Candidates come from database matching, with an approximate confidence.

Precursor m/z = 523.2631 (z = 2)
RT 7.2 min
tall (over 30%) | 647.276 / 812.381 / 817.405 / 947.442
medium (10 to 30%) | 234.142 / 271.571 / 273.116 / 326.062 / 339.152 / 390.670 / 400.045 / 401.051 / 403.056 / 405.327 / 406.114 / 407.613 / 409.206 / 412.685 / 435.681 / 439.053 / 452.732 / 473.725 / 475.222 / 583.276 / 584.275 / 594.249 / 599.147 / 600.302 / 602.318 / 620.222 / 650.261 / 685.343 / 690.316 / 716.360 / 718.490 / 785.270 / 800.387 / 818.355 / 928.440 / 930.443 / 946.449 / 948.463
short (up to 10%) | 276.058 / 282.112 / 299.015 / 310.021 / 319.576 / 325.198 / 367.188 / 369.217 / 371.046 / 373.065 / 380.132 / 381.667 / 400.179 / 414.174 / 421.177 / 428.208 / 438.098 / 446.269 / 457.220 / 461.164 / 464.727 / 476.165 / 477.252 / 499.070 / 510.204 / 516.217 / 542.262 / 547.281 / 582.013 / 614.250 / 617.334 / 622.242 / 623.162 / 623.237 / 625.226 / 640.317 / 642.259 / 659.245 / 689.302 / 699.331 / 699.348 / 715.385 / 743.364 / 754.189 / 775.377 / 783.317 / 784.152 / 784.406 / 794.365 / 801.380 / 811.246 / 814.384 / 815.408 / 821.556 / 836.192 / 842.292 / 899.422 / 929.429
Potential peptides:
1) VETNRPDSK | high, 99%
PTMs: none | Mass error: -8.0 ppm | Intensity explained: 29% | Bonds covered: 6 of 8 | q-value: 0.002 | Precursor neutral mass: 1044.512 Da | Peptide ends: one end was not made by the enzyme
Ions assigned: 234.142 y2, 409.206 y7++, 428.208 y4-H2O, 464.727 y8-H2O++, 473.725 y8++, 583.276 b5-NH3, 600.302 b5, 602.318 y5, 699.331 y6-NH3, 716.360 y6, 794.365 b7-H2O, 800.387 y7-NH3, 812.381 b7, 817.405 y7, 928.440 y8-H2O, 929.429 y8-NH3, 946.449 y8

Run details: The sample: organism: Macaca fascicularis; material: sperm. Digestion of the proteins employed trypsin. MS used: timsTOF Pro.